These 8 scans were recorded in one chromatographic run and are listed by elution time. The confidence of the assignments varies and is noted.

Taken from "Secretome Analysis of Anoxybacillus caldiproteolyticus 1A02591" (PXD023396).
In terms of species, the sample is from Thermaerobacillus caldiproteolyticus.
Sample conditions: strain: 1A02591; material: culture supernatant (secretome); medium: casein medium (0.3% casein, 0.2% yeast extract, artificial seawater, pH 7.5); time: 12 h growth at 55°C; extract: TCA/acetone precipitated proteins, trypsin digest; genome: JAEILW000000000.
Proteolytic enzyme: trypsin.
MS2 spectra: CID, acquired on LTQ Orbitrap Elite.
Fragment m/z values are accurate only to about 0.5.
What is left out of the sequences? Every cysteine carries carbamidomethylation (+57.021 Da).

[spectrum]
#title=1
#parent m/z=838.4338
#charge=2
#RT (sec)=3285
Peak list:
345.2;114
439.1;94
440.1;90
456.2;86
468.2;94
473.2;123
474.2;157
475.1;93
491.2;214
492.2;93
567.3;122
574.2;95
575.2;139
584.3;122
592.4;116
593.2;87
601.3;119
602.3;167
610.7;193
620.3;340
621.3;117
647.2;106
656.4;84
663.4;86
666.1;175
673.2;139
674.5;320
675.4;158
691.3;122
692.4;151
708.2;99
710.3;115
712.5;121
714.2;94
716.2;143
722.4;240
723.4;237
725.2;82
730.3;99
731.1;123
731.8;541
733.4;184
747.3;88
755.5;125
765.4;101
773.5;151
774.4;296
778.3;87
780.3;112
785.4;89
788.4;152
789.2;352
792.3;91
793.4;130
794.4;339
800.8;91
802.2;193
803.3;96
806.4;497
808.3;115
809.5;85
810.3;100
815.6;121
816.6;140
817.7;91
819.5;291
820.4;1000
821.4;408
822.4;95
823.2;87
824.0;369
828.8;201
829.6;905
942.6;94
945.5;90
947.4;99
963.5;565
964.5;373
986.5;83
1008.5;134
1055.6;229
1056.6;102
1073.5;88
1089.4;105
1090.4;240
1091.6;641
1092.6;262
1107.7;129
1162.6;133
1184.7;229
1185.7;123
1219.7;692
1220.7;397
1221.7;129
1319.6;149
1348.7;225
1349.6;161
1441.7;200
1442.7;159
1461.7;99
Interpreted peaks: y4 491.2 | y5 +E 620.3 | y6 +I 733.4 | y8 +ET 963.5 | y9 +K 1091.6 | y10 +A 1162.6 | y11 +G 1219.7 | y12 +E 1348.7 | y13 +L 1461.7 | y13²⁺ 731.8 | y14²⁺ +N 788.4 | b4 456.2 | b6 +GA 584.3 | b7 +K 712.5 | b10 +ETI 1055.6 | b11 +E 1184.7 | b13 +QE 1441.7 | y4-NH3 474.2 | y8-H2O 945.5 | b6-NH3 567.3 | y4 M+1 492.2 | y5 M+1 621.3 | y8 M+1 964.5 | b10 M+1 1056.6 | y9 M+1 1092.6 | b11 M+1 1185.7 | y11 M+1 1220.7 | y12 M+1 1349.6 | b13 M+1 1442.7
Suggested sequence: VNLEGAKETIEQESK at M+1
Chance of being right: 0.99
Chemical formula: C70H119N19O28
Matched intensity: 36%
Protein match: YbbR domain-containing protein (HNR31_003069, A0A7V9Z908)
Order not shown by the fragments: E8-T9, Q12-E13, S14-K15

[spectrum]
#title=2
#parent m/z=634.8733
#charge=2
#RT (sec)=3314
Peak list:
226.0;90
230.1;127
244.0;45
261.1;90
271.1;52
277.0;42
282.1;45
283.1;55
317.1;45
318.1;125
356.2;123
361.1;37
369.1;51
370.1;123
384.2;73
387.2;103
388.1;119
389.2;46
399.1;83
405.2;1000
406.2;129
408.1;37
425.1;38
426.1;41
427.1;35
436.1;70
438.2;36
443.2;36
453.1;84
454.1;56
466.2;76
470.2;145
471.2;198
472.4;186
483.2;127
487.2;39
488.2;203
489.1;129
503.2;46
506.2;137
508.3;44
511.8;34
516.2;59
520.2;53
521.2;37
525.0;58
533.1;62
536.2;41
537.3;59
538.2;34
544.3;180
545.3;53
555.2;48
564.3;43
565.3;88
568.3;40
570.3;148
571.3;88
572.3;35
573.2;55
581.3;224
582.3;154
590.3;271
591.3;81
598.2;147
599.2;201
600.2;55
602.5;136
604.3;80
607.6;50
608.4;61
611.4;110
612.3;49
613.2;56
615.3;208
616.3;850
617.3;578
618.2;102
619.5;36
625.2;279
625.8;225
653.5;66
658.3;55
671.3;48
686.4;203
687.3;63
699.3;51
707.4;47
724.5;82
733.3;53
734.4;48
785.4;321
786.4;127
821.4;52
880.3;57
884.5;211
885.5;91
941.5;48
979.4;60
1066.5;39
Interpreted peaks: y5 544.3 | y6 +A 615.3 | y7 +A 686.4 | y8 +V 785.4 | y9 +V 884.5 | b3 +VGN 271.1 | b4 +I 384.2 | b5 +V 483.2 | b7 +VA 653.5 | b8 +A 724.5 | b9 +P 821.4 | y6-NH3 598.2 | b5-NH3 466.2 | b6-H2O 564.3 | b6-NH3 565.3 | b8-NH3 707.4 | a4 356.2 | prec-H2O²⁺ 625.2 | y5 M+1 545.3 | y7 M+1 687.3 | y8 M+1 786.4 | y9 M+1 885.5
Suggested sequence: VGNIVVAAPTQAK at M+1
Chance of being right: 0.99
Chemical formula: C56H98N16O17
Matched intensity: 24%
Protein match: Tripeptide aminopeptidase (HNR31_000117, A0A7V9Z3L8)
Order not shown by the fragments: V1-N3, T10-K13

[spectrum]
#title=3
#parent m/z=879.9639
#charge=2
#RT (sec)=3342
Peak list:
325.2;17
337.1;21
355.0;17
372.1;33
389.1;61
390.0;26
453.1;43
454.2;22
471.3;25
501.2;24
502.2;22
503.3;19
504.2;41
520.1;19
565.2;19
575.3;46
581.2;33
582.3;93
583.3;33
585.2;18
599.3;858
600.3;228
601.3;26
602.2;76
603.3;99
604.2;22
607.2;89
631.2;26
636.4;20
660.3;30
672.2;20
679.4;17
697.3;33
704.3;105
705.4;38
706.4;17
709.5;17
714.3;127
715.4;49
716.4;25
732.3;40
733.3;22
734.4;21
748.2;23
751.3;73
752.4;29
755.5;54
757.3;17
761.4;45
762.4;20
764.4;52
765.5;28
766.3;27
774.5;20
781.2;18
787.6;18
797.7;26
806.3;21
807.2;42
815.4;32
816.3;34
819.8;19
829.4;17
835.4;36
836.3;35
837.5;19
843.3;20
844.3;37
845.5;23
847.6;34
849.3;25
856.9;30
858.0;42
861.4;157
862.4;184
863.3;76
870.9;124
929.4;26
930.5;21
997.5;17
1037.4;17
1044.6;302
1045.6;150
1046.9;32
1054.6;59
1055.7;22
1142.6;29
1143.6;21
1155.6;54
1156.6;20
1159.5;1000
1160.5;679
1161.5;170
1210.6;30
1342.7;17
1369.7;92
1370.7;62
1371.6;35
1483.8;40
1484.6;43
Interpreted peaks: y3 +NQK 389.1 | y5 +PI 599.3 | y6 +D 714.3 | y7 +D 829.4 | y10 +GPA 1054.6 | y11 +T 1155.6 | b4 504.2 | b5 +V 603.3 | b6 +T 704.3 | b7 +G 761.4 | b9 +PA 929.4 | b10 +D 1044.6 | b11 +D 1159.5 | b13 +PI 1369.7 | b14 +N 1483.8 | y5-H2O 581.2 | y5-NH3 582.3 | y6-NH3 697.3 | b11-NH3 1142.6 | a5 575.3 | y5-NH3 M+1 583.3 | y5 M+1 600.3 | b5 M+1 604.2 | b6 M+1 705.4 | y6 M+1 715.4 | b7 M+1 762.4 | b10 M+1 1045.6 | y10 M+1 1055.7 | b11-NH3 M+1 1143.6 | y11 M+1 1156.6 | b11 M+1 1160.5 | b13 M+1 1370.7 | b14 M+1 1484.6
Suggested sequence: RIAYVTGPADDPINQK at M+1
Chance of being right: 0.99
Chemical formula: C77H124N22O25
Matched intensity: 65%
Protein match: Catabolite control protein A (HNR31_000587, A0A7W0BXQ5)
Order not shown by the fragments: R1-Y4, P8-A9, P12-I13, Q15-K16

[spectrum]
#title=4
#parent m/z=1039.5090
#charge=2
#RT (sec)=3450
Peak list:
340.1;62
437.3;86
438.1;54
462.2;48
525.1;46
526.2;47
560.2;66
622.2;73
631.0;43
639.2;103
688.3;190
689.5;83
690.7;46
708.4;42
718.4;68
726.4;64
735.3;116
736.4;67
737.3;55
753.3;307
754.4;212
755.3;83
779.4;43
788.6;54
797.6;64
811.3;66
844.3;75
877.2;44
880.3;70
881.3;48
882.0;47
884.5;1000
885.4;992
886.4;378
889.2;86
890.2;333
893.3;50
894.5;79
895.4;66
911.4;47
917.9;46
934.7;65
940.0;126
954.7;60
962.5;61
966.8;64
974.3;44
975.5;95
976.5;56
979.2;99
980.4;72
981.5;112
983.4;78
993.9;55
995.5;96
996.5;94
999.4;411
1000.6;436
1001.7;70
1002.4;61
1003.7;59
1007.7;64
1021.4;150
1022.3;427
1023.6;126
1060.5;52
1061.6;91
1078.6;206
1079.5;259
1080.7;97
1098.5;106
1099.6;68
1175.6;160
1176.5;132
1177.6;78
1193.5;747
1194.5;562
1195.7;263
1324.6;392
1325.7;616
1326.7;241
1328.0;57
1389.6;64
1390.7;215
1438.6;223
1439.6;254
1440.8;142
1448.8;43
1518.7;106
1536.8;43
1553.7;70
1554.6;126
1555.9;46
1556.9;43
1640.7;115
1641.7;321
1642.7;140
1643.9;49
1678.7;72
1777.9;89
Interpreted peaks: y5 560.2 | y7 +GA 688.3 | y9 +PV 884.5 | y10 +D 999.4 | y11 +V 1098.5 | y13 +PE 1324.6 | y14 +N[Deamidated] 1439.6 | y15 +D 1554.6 | y16 +S 1641.7 | y17²⁺ +H 890.2 | b4 437.3 | b6 +SD 639.2 | b7 +N[Deamidated] 754.4 | b10 +PEV 1079.5 | b13 +DPV 1390.7 | b15 +GA 1518.7 | b16 +C 1678.7 | b17 +V 1777.9 | y10-H2O 981.5 | y15-H2O 1536.8 | b6-NH3 622.2 | b9-H2O 962.5 | b10-H2O 1061.6 | a7 726.4 | y7 M+1 689.5 | b7 M+1 755.3 | b10 M+1 1080.7 | y11 M+1 1099.6 | y14 M+1 1440.8 | y16 M+1 1642.7
Suggested sequence: ISVHSDN[Deamidated]PEVDPVGACVGPK
Chance of being right: 0.80
Runners-up: ISVHSDNPEVDPVGACVGPK at M+1 (0.05)
Protein match: Transcription termination/antitermination protein NusA (nusA, A0A7W0BXF0)

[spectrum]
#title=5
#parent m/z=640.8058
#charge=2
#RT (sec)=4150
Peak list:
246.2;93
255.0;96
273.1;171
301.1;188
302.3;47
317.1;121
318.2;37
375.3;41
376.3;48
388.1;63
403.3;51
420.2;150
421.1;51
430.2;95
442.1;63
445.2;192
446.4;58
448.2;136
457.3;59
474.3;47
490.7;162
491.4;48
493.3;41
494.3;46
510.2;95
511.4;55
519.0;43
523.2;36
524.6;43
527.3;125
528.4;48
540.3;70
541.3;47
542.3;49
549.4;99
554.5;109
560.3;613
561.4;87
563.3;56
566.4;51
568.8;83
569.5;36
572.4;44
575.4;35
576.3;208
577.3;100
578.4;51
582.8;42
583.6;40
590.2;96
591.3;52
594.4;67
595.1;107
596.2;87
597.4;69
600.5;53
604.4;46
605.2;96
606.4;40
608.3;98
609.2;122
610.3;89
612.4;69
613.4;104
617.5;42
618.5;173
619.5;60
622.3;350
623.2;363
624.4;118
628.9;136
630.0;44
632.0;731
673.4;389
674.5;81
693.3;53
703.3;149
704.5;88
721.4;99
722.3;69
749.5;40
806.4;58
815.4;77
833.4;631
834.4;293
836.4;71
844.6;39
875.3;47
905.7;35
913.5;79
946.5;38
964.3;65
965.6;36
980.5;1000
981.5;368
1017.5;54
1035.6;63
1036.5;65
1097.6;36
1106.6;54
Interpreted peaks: y2 +AR 246.2 | y3 +A 317.1 | y4 +A 388.1 | y5 +G 445.2 | y6 +N[Deamidated] 560.3 | y7 +L 673.4 | y8 +C 833.4 | y9 +F 980.5 | y9²⁺ 490.7 | y11²⁺ +GV 568.8 | b4 301.1 | b5 +F 448.2 | b6 +C 608.3 | b7 +L 721.4 | b8 +N[Deamidated] 836.4 | b10 +GA 964.3 | y6-H2O 542.3 | y8-H2O 815.4 | b5-H2O 430.2 | b6-H2O 590.2 | b7-H2O 703.3 | b9-H2O 875.3 | b10-H2O 946.5 | b11-H2O 1017.5 | a4 273.1 | a5 420.2 | prec-H2O²⁺ 632.0 | y5 M+1 446.4 | y6 M+1 561.4 | y7 M+1 674.5 | b7-H2O M+1 704.5 | y8 M+1 834.4 | y9 M+1 981.5
Suggested sequence: GSGVFCLN[Deamidated]GAAAR
Chance of being right: 0.99
Chemical formula: C53H85N17O18S
Error: -0.7 ppm
Matched intensity: 57%
Protein match: Aspartate 1-decarboxylase (panD, A0A7W0BYJ9)
Order not shown by the fragments: G1-S2, G3-V4, A12-R13

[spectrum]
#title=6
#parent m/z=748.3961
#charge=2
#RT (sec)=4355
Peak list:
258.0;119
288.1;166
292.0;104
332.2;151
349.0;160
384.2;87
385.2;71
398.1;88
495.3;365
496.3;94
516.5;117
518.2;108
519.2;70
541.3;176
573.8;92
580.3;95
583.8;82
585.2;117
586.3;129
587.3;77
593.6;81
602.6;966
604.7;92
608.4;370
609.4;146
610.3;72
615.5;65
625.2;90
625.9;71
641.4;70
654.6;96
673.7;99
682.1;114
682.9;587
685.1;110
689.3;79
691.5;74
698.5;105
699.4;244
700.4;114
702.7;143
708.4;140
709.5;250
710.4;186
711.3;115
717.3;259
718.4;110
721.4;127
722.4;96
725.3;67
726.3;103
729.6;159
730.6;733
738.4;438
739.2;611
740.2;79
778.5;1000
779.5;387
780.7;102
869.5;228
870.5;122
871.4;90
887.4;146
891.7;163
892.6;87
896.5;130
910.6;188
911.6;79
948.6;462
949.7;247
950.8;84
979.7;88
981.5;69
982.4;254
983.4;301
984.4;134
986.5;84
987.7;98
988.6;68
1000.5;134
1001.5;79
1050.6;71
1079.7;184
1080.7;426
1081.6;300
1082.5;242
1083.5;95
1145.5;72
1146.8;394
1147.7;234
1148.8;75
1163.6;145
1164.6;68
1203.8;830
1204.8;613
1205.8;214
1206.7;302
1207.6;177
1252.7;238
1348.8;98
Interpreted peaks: y3 +GKK 332.2 | y4 +Y 495.3 | y5 +L 608.4 | y6 +I 721.4 | y7 +G 778.5 | y8 +I 891.7 | y9 +G 948.6 | y11 +PT 1146.8 | y12 +G 1203.8 | y12²⁺ 602.6 | b2 +MC 292.0 | b3 +G 349.0 | b7 717.3 | b9 +GI 887.4 | b10 +L 1000.5 | b11 +Y 1163.6 | b13 +GK 1348.8 | b6-H2O 586.3 | b7-H2O 699.4 | b9-H2O 869.5 | b10-H2O 982.4 | b11-H2O 1145.5 | a7 689.3 | prec-H2O²⁺ 739.2 | y4 M+1 496.3 | y5 M+1 609.4 | b7-H2O M+1 700.4 | b7 M+1 718.4 | y7 M+1 779.5 | b9-H2O M+1 870.5 | y8 M+1 892.6 | y9 M+1 949.7 | b10 M+1 1001.5 | y11 M+1 1147.7 | b11 M+1 1164.6 | y12 M+1 1204.8
Suggested sequence: MCGPTGIGILYGKK at M+1
Chance of being right: 0.99
Chemical formula: C66H111N17O18S2
Matched intensity: 51%
Protein match: Cysteine desulfurase (HNR31_002444, A0A7V9Z800)
Order not shown by the fragments: M1-C2, P4-T5, G12-K13

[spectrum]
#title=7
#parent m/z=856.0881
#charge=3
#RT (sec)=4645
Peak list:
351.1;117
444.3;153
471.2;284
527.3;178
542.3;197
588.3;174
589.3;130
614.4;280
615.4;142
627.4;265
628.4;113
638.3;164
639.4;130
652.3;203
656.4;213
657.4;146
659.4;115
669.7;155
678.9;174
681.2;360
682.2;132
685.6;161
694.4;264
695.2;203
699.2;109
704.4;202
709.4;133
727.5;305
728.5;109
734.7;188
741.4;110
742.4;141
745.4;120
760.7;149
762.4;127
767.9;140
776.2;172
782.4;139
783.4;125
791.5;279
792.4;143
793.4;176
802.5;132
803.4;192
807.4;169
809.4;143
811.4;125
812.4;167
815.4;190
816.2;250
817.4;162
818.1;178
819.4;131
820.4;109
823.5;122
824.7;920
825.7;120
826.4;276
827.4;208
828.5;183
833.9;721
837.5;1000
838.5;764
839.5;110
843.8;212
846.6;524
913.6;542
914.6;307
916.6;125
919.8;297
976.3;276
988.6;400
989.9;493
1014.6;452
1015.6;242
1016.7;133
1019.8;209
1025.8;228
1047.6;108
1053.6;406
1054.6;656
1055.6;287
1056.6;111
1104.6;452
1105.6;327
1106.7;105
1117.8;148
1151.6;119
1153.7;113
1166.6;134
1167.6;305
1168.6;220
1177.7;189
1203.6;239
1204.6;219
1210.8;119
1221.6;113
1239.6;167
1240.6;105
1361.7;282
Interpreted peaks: y5 527.3 | y6 +S 614.4 | y7 +I 727.5 | y9 +GE 913.6 | y10 +T 1014.6 | y11 +Y 1177.7 | b15²⁺ 826.4 | b21²⁺ 1117.8 | b13²⁺ or y19³⁺ 694.4 | y6 M+1 615.4 | y7 M+1 728.5 | y9 M+1 914.6 | y10 M+1 1015.6
Suggested sequence: IGAQNM[Oxidation]HFQESGAYTGEISPVALK at M+2
Chance of being right: 0.65
Runners-up: IGAQN[Deamidated]M[Oxidation]HFQESGAYTGEISPVALK at M+1 (0.15); other (0.20)

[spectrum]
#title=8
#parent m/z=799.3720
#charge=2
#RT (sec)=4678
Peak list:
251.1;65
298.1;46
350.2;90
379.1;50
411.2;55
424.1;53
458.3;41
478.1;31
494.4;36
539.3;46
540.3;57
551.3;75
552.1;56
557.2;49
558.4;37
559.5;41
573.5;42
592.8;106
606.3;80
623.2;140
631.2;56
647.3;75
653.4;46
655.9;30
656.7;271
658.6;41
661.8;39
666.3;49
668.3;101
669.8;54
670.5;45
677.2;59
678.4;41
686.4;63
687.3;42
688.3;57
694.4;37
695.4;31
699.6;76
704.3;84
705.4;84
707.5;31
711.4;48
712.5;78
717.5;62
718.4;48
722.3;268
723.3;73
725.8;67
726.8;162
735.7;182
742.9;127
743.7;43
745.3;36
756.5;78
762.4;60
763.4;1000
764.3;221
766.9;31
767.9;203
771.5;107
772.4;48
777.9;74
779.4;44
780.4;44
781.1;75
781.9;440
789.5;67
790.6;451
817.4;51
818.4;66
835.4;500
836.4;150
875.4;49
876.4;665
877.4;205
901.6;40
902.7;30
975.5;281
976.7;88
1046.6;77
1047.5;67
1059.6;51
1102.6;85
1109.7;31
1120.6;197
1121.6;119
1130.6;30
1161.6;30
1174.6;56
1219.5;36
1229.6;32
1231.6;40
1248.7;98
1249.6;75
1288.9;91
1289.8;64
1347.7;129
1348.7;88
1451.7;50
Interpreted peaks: y3 +FGR 379.1 | y4 +D 494.4 | y5 +G 551.3 | y6 +N[Deamidated] 666.3 | y7 +P 763.4 | y8 +L 876.4 | y9 +V 975.5 | y10 +A 1046.6 | y11 +Q 1174.6 | b3 +FEM[Oxidation] 424.1 | b5 +QA 623.2 | b6 +V 722.3 | b7 +L 835.4 | b9 +PN[Deamidated] 1047.5 | b11 +GD 1219.5 | y7-H2O 745.3 | b5-NH3 606.3 | b6-H2O 704.3 | b6-NH3 705.4 | b7-H2O 817.4 | b7-NH3 818.4 | a6 694.4 | prec-H2O²⁺ 790.6 | b6 M+1 723.3 | y7 M+1 764.3 | b7 M+1 836.4 | y8 M+1 877.4 | y9 M+1 976.7
Suggested sequence: FEM[Oxidation]QAVLPN[Deamidated]GDFGR
Chance of being right: 0.98
Chemical formula: C70H104N18O23S
Error: +3.3 ppm
Matched intensity: 48%
Protein match: Alkyl hydroperoxide reductase subunit AhpC (HNR31_000931, A0A7W0BX40)
Order not shown by the fragments: F1-M3, F12-R14